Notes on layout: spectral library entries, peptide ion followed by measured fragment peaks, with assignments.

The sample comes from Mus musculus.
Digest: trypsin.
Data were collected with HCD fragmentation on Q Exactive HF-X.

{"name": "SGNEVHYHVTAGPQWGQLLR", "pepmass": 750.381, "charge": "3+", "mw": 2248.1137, "mass": [101.072,110.072,120.081,129.103,136.076,147.113,173.129,175.120,185.165,201.124,213.160,216.005,216.028,226.119,227.103,232.141,244.165,303.921,308.125,388.147,448.703,457.252,462.702,498.238,499.285,512.242,527.793,553.754,562.760,586.369,587.811,598.275,624.278,626.790,636.328,650.855,693.839,732.412,733.393,737.357,739.344,741.376,741.881,744.375,772.450,787.341,789.431,881.958,900.498,917.348,924.396,941.107,974.448,997.562,1023.448,1024.464,1054.581,1125.629,1126.616,1169.583,1170.566,1226.663,1252.564,1287.532], "abundance": [15,36,24,38,77,13,16,24,24,12,11,14,14,21,14,31,13,19,31,11,18,14,33,15,46,14,13,20,20,58,16,18,13,24,13,100,21,21,40,14,19,11,15,13,64,11,12,12,14,16,31,13,19,37,29,11,40,23,13,16,12,25,15,15], "label": ["Q immonium","H immonium","","","Y immonium","","internal-VT-CO","y1","","internal-VT","","","","internal-PQ","","","","","","b4","","","b8++","","y8++","b9++","y9++","b10-H2O++","b10++","y5","","b11++","b6","b12++","","","","","","","b14++","","","precursor-H2O+++","y6","b7","","y15++","y7","","b8","","","y8","b9","","y9","y10","","","","y11","b12",""]}
Chance of being right: 99%

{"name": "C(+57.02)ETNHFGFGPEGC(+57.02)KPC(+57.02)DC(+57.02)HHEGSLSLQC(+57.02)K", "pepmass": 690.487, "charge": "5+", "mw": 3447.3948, "mass": [110.072,120.081,127.087,129.103,133.043,147.113,155.082,226.120,228.098,232.075,262.087,290.080,303.911,307.144,321.620,398.167,423.664,479.262,483.201,526.289,528.205,530.791,545.236,563.246,565.298,574.305,576.272,579.780,600.507,600.755,610.258,612.316,615.259,635.321,642.230,668.364,673.333,674.321,681.353,686.890,687.087,687.285,687.483,687.682,724.971,728.324,768.326,790.591,790.839,791.089,800.340,819.331,819.679,823.343,868.380,887.385,888.367,892.458,914.380,990.549,993.391,1021.501,1060.573,1147.620], "abundance": [24,50,9,35,26,12,11,11,13,10,20,19,10,16,13,35,10,100,10,13,10,16,35,17,16,18,12,15,27,29,9,22,12,10,21,33,52,12,18,15,25,33,25,18,19,14,20,13,30,39,32,36,38,12,10,30,21,19,32,13,10,10,21,12], "label": ["H immonium","F immonium","","y1-H2O","a1","y1","","","","","a2","b2","","y2","b5++","","b7++","","","","","","","","","","","y10++","","","","","","y5","b5","","","","","precursor-H2O^5","precursor-NH3^5","precursor-NH3^5 13C","precursor-NH3^5 13C2","precursor-NH3^5 13C3","y18+++","y12++","","","","","y20+++","","","","y22+++","y23+++","","y8","y15++","","b8","y9","",""]}
Chance of being right: 99%

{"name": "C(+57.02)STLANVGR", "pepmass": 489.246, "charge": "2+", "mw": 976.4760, "mass": [101.071,110.072,111.056,116.017,120.081,129.066,129.102,133.043,136.062,136.076,147.113,150.078,157.061,169.134,175.054,175.119,177.103,187.144,191.118,197.129,202.065,203.050,205.097,215.874,219.113,220.076,230.060,231.114,232.140,246.128,248.070,255.145,272.173,276.135,303.936,306.049,313.097,319.178,331.107,331.208,343.209,349.118,356.709,444.192,445.252,458.237,463.214,471.233,480.240,516.290,573.263,629.374,630.283,663.325,701.322,703.362,713.423,730.421,750.380,760.375,781.432,817.454,841.488,848.397], "abundance": [4,9,5,3,100,9,17,27,10,11,4,3,15,3,5,12,8,6,9,4,5,4,6,7,6,24,8,5,10,7,22,6,6,25,5,4,6,4,25,6,17,15,4,4,23,14,4,4,11,69,6,39,56,4,45,6,6,58,6,4,5,19,4,4], "label": ["","","","","","","","a1","","","","","","","","y1","","","","","","","","","","a2","b2-H2O","","y2","","b2","","","","","","","","b3-H2O","y3","","b3","y7-H2O++","b4-H2O","y4","","","","precursor-H2O++","y5","","y6","","","","","","y7","","","","y8","",""]}
Chance of being right: 99%